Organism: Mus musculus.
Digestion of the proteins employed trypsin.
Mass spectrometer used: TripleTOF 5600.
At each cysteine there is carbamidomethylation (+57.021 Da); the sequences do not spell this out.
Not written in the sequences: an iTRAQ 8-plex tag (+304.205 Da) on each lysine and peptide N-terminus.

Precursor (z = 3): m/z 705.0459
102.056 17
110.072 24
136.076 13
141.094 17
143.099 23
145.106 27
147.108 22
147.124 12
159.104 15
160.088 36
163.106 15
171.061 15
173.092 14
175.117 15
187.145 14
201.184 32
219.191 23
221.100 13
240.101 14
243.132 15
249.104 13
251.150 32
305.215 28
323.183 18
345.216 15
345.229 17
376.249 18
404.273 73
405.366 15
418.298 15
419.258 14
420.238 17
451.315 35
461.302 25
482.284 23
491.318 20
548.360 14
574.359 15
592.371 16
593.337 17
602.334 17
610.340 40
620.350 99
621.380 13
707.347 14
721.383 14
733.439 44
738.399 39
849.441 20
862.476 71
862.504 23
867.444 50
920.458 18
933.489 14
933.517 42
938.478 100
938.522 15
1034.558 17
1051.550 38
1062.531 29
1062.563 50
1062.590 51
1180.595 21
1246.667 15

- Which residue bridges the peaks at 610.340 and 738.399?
  The match is glutamine (Q): gap 128.059, residue mass 128.059.

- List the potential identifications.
    VSELEAELAEQQHLGR: very high

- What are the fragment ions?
  m/z 175.12: y1
m/z 345.23: y3
m/z 482.28: y4
m/z 610.34: y5
m/z 738.40: y6
m/z 867.44: y7
m/z 938.48: y8
m/z 1051.55: y9
m/z 1180.60: y10
m/z 404.27: b1
m/z 491.32: b2
m/z 620.35: b3
m/z 733.44: b4
m/z 862.48: b5
m/z 933.52: b6
m/z 1062.56: b7
m/z 1246.67: b9
m/z 721.38: y6-NH3
m/z 849.44: y7-H2O
m/z 920.46: y8-H2O
m/z 602.33: b3-H2O
m/z 592.37: a3
m/z 1034.56: a7
m/z 243.13: internal-EL
m/z 251.15: internal-HL
m/z 102.06: imm. E
m/z 110.07: imm. H
m/z 305.22: cleaved tag